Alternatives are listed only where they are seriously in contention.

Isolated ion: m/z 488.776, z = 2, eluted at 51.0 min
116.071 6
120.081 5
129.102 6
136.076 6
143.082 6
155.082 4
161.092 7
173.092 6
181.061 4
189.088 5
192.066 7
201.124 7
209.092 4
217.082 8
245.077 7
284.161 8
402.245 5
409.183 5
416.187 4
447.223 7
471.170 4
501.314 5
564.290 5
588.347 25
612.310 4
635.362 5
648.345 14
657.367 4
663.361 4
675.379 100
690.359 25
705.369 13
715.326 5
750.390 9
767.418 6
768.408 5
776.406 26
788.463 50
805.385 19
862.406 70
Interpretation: STISSVRNL (almost certain)
Calculated monoisotopic mass: 975.5349 Da | Intensity explained: 42% | Backbone bonds with an ion: 5 of 8 | Protein: Desmoplakin (DSP, P15924) | Residues: 2594-2602 | Species: Homo sapiens | Measured neutral mass: 975.537 Da | Order not shown by the fragments: S1-T2, R7-L9
Assignments: 161.09 is a2; 189.09 is b2; 201.12 is int IS; 284.16 is b3-H2O; 402.25 is y3; 501.31 is y4; 588.35 is y5; 657.37 is y6-H2O; 675.38 is y6; 788.46 is y7

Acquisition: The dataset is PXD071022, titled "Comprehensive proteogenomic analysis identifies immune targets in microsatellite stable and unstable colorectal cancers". Organism of origin: Homo sapiens. Recorded for this sample: material: primary tumor tissue (large intestine); clinical group: colorectal adenocarcinoma; extract: HLA class I peptides (W6/32 immunoprecipitation). There was no protease digestion in this experiment. The peptides were measured on Orbitrap Ascend.